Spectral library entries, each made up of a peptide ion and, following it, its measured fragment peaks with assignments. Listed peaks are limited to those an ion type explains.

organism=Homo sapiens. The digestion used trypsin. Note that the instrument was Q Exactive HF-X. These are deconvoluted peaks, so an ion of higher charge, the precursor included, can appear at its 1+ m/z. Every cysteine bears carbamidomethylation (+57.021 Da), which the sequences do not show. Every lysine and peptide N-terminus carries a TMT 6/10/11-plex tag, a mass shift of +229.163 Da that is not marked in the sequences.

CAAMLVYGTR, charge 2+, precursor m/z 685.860
104.053	6	Imm-M
112.087	8	Imm-R-NH3
136.076	35	Imm-Y
158.093	15	y1-NH3
175.120	43	y1
230.171	100	intact tag
259.141	7	y2-NH3
274.123	5	internal AAM
276.167	4	y2
316.161	8	y3-NH3
333.189	5	y3
362.207	17	a1
387.207	6	internal AAML
390.202	22	b1
433.244	6	a2
461.239	14	b2
479.226	11	y4-NH3
496.253	8	y4
532.276	29	b3
663.317	49	b4
748.408	4	a5
776.402	16	b5
875.471	6	b6
981.521	4	y9
Probability correct: 0.99

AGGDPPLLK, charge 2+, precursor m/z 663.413
230.171	100	intact tag
273.213	9	a1
301.208	10	b1
308.198	4	internal PPL
358.229	4	b2
376.277	32	y1
415.252	4	b3
421.283	4	internal PPLL
489.361	10	y2
530.279	84	b4
602.446	3	y3
627.331	3	b5
699.499	12	y4
796.552	55	y5
Probability correct: 0.99

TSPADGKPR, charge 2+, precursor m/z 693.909
175.119	5	y1
230.171	26	intact tag
272.173	4	y2
331.218	12	b1
418.251	7	b2
669.427	8	y4-NH3
686.452	41	y4
701.366	26	b5
969.567	7	y7
1386.812	100	precursor
Probability correct: 0.98